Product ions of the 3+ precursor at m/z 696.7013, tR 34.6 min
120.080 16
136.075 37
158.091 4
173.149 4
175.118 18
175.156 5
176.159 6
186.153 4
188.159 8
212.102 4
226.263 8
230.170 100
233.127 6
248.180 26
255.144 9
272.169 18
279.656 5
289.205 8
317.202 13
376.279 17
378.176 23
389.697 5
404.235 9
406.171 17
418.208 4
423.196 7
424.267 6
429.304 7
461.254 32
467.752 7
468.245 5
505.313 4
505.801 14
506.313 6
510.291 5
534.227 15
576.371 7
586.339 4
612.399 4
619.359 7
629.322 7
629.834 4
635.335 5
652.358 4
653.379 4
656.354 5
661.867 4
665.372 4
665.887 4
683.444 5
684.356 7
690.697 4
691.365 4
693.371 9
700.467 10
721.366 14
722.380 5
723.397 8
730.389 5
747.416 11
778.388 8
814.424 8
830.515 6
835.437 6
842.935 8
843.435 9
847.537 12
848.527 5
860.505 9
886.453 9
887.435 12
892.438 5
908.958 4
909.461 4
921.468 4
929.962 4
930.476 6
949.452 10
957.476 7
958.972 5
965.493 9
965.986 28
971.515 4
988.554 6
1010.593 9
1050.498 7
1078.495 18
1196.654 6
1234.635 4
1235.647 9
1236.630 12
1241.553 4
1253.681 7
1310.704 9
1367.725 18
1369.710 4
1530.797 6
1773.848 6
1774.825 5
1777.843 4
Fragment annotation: 175.118 y1 +R, 272.169 y2 +P, 700.467 y4 +AK(+229.16), 847.537 y5 +F, 424.267 y5 2+, 1010.593 y6 +Y, 505.801 y6 2+, 1196.654 y8 +GQ(+0.98), 1253.681 y9 +G, 1310.704 y10 +G, 1367.725 y11 +G, 684.356 y11 2+, 1530.797 y12 +Y, 814.424 y13 2+ +P, 842.935 y14 2+ +G, 886.453 y15 2+ +S, 317.202 b1 +(+229.16)-S, 404.235 b2 +S, 461.254 b3 +G, 721.366 b5 +PY, 778.388 b6 +G, 892.438 b8 +GG, 949.452 b9 +G, 1078.495 b10 +Q(+0.98), 1241.553 b11 +Y, 908.958 b14 2+ +FAK(+229.16), 957.476 b15 2+ +P, 158.091 y1-NH3, 255.144 y2-NH3, 612.399 y3-NH3, 683.444 y4-NH3, 830.515 y5-NH3, 289.205 a1, 693.371 a5, 1050.498 a10, 690.697 prec-H2O 3+, 429.304 internal AK(+229.16), 576.371 internal FAK(+229.16), 120.080 F immonium, 136.075 Y immonium, 230.170 tag ion, 843.435 y14 2+ isotope, 909.461 b14 2+ isotope
Best match: (+229.16)-SSGPYGGGGQ(+0.98)YFAK(+229.16)PR
How sure: 99%
PTMs: a TMT 6/10/11-plex tag on the N-terminus, deamidation on Q10 and a TMT 6/10/11-plex tag on K14
Chemical formula: C89[13C]8H144N22[15N]2O27
Share of listed intensity explained: 56%
Bonds covered: 14 of 15
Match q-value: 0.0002
Taxon: Homo sapiens
Neutral mass: 2087.082 Da
Order not shown by the fragments: A13-K14

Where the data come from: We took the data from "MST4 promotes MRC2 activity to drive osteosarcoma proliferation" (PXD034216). The material is from Homo sapiens. The sample: strain: SaOS-2; material: osteosarcoma cells; tmt mix: MST4 overexpression and empty vector control, three replicates each. The digesting enzyme was trypsin. Precursors were fragmented using HCD; instrument: Orbitrap Fusion.